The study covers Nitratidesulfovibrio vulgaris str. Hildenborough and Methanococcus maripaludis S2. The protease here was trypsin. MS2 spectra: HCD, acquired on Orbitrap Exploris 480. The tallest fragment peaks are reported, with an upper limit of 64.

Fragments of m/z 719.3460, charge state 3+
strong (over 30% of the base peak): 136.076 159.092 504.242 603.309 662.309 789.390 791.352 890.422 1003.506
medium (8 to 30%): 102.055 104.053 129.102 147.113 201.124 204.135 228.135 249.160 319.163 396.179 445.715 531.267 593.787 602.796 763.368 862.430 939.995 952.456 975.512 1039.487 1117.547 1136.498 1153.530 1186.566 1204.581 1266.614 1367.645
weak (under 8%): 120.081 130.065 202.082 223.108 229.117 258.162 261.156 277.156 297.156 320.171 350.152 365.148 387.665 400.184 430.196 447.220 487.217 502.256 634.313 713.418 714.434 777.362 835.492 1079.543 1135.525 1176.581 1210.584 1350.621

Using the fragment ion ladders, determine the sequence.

For precursor m/z 719.3460 and charge 3+: neutral mass 2155.016 Da.

Starting from water plus a proton (19.018), the y series reads from the C-terminus:
y1 147.113: +128.095 = K
y2 204.135: +57.022 = G
y3 319.163: +115.028 = D
y4 447.220: +128.057 = Q
y5 504.242: +57.022 = G
y6 603.309: +99.067 = V
y7 789.390: +186.081 = W
y8 952.456: +163.066 = Y
y9 1039.487: +87.031 = S
y10 1153.530: +114.043 = N
y11 1266.614: +113.084 = L/I
MH+ exceeds the last y ion by 889.41, corresponding to unidentified residues

Beginning at a proton (1.007), read the b ions from the N-terminus:
b2 320.171: +319.164 = a gap consistent with R + Y
b4 531.267: +211.096 = a gap consistent with N + P
b5 662.309: +131.042 = M
b6 791.352: +129.043 = E
b7 890.422: +99.070 = V
b8 1003.506: +113.084 = L/I
b9 1117.547: +114.041 = N
b10 1204.581: +87.034 = S
b11 1367.645: +163.064 = Y

Reading, N- to C-terminus: [319.164][211.096]MEVLNSYWVGQDGK (unresolved stretches are given as masses). Each L may be isoleucine.

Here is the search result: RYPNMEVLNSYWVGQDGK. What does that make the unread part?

The gap of 319.164 is RY, calculated 319.164.
The gap of 211.096 is PN, calculated 211.096.
Whole peptide: calculated 2155.016 Da, measured 2155.016.

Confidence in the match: 0.99
Interpreted peaks: 102.055 immonium E, 104.053 immonium M, 129.102 y1-H2O, 136.076 immonium Y, 147.113 y1, 159.092 immonium W, 201.124 internal EV-CO, 202.082 internal NS, 204.135 y2, 228.135 internal LN, 229.117 internal EV, 319.163 y3, 320.171 b2, 350.152 internal YW, 365.148 internal NSY, 387.665 b6-NH3 2+, 396.179 b6 2+, 400.184 internal VGQD, 430.196 y4-NH3, 445.715 b7 2+, 447.220 y4, 487.217 y5-NH3, 502.256 b8 2+, 504.242 y5, 531.267 b4, 593.787 b10-H2O 2+, 602.796 b10 2+, 603.309 y6, 634.313 a5, 662.309 b5, 777.362 b12 2+, 789.390 y7, 791.352 b6, 862.430 a7, 890.422 b7, 952.456 y8, 975.512 a8, 1003.506 b8, 1039.487 y9, 1117.547 b9, 1135.525 y10-H2O, 1136.498 y10-NH3, 1153.530 y10, 1176.581 a10, 1186.566 b10-H2O, 1204.581 b10, 1266.614 y11, 1350.621 b11-NH3, 1367.645 b11